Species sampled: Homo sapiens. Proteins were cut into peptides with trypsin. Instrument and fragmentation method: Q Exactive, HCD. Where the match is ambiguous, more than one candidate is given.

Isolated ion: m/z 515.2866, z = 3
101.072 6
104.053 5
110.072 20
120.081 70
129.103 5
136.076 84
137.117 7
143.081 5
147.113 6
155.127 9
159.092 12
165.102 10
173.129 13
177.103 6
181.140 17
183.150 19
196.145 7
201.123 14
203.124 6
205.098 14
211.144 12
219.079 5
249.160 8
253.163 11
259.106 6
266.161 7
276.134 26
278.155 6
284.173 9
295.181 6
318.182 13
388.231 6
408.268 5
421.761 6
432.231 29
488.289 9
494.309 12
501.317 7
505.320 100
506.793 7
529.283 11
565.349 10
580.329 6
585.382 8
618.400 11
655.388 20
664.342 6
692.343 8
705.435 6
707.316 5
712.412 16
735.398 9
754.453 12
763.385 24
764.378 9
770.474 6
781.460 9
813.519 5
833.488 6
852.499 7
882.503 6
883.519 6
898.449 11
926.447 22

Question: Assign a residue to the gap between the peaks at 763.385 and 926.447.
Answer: The spacing of 163.062 matches tyrosine (Y), whose residue mass is 163.063.

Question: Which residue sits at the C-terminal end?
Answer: Arginine (R)

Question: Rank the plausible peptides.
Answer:
  GR[+6.0201]PDPYAYIPLNR[+6.0201] (confidence 99%)

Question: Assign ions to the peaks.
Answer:
136.076: imm. Y
181.140: y1
183.150: internal IP-CO
203.124: b2-NH3
211.144: internal IP
253.163: y4^2
278.155: y2-NH3
295.181: y2
408.268: y3
432.231: b4
488.289: y4-NH3
505.320: y4
529.283: b5
618.400: y5
692.343: b6
735.398: y12-NH3^2
763.385: b7
781.460: y6
852.499: y7
898.449: a8
926.447: b8

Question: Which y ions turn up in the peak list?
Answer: y1, y2, y3, y4, y5, y6 and y7.

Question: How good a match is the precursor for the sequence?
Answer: Since the calculated m/z is 515.2855, the error works out to +2.2 ppm.

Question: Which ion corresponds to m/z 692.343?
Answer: m/z 692.343 is b6: the first 6 residues (GRPDPY), charge 1+.

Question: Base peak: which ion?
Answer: It is y4 at m/z 505.320: the last 4 residues (PLNR), charge 1+.